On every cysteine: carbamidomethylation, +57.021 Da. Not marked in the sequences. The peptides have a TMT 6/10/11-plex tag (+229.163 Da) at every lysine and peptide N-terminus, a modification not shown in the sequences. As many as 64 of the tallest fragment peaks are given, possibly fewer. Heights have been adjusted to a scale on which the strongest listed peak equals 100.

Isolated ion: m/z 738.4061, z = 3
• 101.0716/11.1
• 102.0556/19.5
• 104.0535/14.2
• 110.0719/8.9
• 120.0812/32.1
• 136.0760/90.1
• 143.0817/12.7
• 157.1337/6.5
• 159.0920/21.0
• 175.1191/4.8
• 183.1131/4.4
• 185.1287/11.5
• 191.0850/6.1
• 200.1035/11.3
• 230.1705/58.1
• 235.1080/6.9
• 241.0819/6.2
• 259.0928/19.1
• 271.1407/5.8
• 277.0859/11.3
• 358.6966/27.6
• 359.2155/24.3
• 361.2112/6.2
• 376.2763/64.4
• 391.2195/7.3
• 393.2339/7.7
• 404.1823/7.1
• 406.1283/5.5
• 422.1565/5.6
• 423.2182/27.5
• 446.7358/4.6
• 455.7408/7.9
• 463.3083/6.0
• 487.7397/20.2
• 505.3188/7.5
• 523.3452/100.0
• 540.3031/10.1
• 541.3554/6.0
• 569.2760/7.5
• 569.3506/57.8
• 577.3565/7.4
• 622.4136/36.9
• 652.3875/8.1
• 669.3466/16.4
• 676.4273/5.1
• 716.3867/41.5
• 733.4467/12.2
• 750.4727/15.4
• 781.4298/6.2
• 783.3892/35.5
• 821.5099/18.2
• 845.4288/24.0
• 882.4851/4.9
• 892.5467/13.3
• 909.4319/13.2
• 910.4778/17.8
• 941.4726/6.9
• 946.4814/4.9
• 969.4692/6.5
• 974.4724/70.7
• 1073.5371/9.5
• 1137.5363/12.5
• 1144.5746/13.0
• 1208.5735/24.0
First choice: EPLM(ox)EEYAIAAQVFK (confidence 0.99)
PTMs: oxidation on M4
Elemental formula: C96[13C]8H163N19[15N]2O29S
Theoretical neutral mass: 2212.1855 Da
Mass error: +4.9 ppm
Explained intensity: 76%
Stretches of unproven order: P2-L3
Fragment annotation: {"y1": 376.2763, "y2": 523.3452, "y3": 622.4136, "y4": 750.4727, "y5": 821.5099, "y6": 892.5467, "b1": 359.2155, "b3": 569.3506, "b4": 716.3867, "b5": 845.4288, "b6": 974.4724, "b7": 1137.5363, "b8": 1208.5735, "y4-NH3": 733.4467, "b4-CH4SO": 652.3875, "b5-CH4SO": 781.4298, "b6-CH4SO": 910.4778, "b7-CH4SO": 1073.5371, "b8-CH4SO": 1144.5746, "a3": 541.3554, "a6": 946.4814, "int(AA)": 143.0817, "int(AI-CO)": 157.1337, "int(AI)": 185.1287, "int(AQ)": 200.1035, "int(YA)": 235.1080, "int(EE-H2O)": 241.0819, "int(EE)": 259.0928, "int(AAQ)": 271.1407, "int(M(ox)E)": 277.0859, "int(M(ox)EE)": 406.1283, "int(EEY)": 422.1565, "immonium Q": 101.0716, "immonium E": 102.0556, "immonium M": 104.0535, "immonium F": 120.0812, "immonium Y": 136.0760, "cleaved tag": 230.1705}

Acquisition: Sample organism: Mus musculus. The proteins were cleaved with trypsin. Which instrument? Q Exactive HF.